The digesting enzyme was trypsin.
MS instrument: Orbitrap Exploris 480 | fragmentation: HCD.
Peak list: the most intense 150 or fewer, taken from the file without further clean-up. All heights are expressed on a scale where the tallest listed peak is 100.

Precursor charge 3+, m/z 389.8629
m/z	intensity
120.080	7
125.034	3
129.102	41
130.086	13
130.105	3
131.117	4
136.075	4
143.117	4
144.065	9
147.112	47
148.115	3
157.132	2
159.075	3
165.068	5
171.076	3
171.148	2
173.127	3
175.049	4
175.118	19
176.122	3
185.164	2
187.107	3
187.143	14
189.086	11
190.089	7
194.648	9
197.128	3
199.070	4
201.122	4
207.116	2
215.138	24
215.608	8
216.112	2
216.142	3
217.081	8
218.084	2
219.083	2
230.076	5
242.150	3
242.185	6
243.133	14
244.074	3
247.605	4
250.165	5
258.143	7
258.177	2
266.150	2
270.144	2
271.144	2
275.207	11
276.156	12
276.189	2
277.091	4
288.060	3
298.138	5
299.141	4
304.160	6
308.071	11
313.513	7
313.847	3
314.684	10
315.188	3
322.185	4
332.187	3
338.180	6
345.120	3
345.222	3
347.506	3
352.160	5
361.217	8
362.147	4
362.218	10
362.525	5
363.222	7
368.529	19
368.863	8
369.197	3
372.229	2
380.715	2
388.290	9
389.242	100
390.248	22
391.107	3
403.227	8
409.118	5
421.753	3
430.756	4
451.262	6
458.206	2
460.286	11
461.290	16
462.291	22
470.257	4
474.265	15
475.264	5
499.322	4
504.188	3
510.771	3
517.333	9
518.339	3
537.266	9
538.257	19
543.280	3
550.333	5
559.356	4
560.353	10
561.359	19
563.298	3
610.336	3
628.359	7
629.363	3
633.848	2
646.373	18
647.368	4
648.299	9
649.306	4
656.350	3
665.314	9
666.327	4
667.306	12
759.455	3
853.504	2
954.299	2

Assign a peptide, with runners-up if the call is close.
{"M[Oxidation]C[Carbamidomethyl]TIEELKK": "very high"}

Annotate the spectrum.
129.102 → y1-H2O
130.086 → y1-NH3
130.105 → y1-H2O M+1
147.112 → y1
148.115 → y1 M+1
194.648 → y3++
244.074 → b2-CH4SO
250.165 → y4-H2O++
258.177 → y2-NH3
275.207 → y2
308.071 → b2
314.684 → y5-H2O++
315.188 → y5-H2O++ M+1
345.120 → b3-CH4SO
368.529 → p-CH4SO+++
368.863 → p-CH4SO+++ M+1
369.197 → p-CH4SO+++ M+2
409.118 → b3
421.753 → y7-H2O++
430.756 → y7++
458.206 → b4-CH4SO
499.322 → y4-H2O
504.188 → b4-H2O
510.771 → y8++
517.333 → y4
518.339 → y4 M+1
628.359 → y5-H2O
629.363 → y5-H2O M+1
646.373 → y5
759.455 → y6

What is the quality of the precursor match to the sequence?
m/z calculated: 389.8631. Resulting error: -0.6 ppm.

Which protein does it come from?
Vitellogenin-3 (vit-3, Q9N4J2), residues 363 to 371; it is shared, with other genes numbering 2.